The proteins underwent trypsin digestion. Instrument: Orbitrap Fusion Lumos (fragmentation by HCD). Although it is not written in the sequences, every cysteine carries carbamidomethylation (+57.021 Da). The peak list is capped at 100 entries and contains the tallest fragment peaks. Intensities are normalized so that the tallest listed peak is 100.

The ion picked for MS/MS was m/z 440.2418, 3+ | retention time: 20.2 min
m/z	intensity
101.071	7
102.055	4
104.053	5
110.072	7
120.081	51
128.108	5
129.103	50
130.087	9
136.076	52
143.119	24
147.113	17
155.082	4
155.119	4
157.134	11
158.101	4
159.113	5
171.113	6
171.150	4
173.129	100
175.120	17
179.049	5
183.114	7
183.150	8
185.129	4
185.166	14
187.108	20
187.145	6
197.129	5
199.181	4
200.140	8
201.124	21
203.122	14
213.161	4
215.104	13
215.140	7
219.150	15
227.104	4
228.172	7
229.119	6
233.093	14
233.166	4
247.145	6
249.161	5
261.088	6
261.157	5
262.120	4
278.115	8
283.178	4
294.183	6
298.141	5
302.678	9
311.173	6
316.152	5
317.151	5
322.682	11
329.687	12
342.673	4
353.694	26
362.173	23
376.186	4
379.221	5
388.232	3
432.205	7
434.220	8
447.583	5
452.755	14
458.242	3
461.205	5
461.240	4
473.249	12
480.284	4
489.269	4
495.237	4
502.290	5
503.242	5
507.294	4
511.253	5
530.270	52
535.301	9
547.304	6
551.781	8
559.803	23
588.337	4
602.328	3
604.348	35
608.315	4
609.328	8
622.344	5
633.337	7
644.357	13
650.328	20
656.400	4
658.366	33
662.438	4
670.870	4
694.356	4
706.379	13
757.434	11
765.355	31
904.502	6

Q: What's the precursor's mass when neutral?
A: 1317.704 Da [(m/z − 1.00728) × 3].

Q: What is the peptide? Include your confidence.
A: TVDVFVKGPGSGR
Confidence: confident, 99%
Other possibilities: none

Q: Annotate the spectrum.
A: 120.081 imm(F), 173.129 a2, 175.120 y1, 183.114 b2-H2O, 201.124 b2, 283.178 internal KGP, 298.141 b3-H2O, 316.152 b3, 329.687 y7^2, 362.173 internal DVF, 379.221 y8^2, 452.755 y9^2, 461.240 internal VDVF, 473.249 y5, 502.290 y10^2, 530.270 y6, 559.803 y11^2, 658.366 y7, 757.434 y8, 904.502 y9

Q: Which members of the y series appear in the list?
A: y1, y5, y6, y7, y8, y9, y10 and y11.